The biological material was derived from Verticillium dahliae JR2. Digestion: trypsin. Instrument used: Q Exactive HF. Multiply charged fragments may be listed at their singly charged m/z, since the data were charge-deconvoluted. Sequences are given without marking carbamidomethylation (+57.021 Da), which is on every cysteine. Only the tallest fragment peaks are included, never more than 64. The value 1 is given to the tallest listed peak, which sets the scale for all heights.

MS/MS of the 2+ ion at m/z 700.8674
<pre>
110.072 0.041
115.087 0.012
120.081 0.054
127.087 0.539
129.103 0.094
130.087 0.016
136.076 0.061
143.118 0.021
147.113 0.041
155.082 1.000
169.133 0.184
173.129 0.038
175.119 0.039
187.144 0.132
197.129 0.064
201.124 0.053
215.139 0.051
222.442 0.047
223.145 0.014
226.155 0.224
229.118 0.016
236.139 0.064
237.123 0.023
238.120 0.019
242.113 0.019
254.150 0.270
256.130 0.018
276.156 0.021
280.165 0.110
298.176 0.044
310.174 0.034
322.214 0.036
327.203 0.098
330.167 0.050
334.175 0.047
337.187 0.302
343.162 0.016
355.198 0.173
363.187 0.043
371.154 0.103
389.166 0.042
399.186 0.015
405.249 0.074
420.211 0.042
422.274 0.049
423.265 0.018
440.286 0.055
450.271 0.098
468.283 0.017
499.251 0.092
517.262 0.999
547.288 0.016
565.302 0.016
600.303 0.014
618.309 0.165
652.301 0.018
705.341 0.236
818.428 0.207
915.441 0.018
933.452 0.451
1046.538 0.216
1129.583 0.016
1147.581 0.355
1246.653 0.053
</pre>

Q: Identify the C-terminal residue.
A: K (lysine).

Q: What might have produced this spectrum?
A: GPVTIDLSTPGSEK (0.99)

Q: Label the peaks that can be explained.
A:
ion	m/z
a2	127.087
y1-H2O	129.103
y1-NH3	130.087
y1	147.113
b2	155.082
PV-CO internal	169.133
VT-CO internal	173.129
TI-CO internal	187.144
PV internal	197.129
VT internal	201.124
TI internal	215.139
a3	226.155
ID internal	229.118
b3-H2O	236.139
TPG-H2O internal	238.120
PGS internal	242.113
b3	254.150
TPG internal	256.130
y2	276.156
PVT-H2O internal	280.165
PVT internal	298.176
a4	327.203
TID internal	330.167
b4-H2O	337.187
STPG internal	343.162
b4	355.198
y3	363.187
PGSE internal	371.154
y4	420.211
a5	440.286
b5-H2O	450.271
b5	468.283
y5-H2O	499.251
y5	517.262
b6-H2O	565.302
y6-H2O	600.303
y6	618.309
y7	705.341
y8	818.428
y9-H2O	915.441
y9	933.452
y10	1046.538
y11-H2O	1129.583
y11	1147.581
y12	1246.653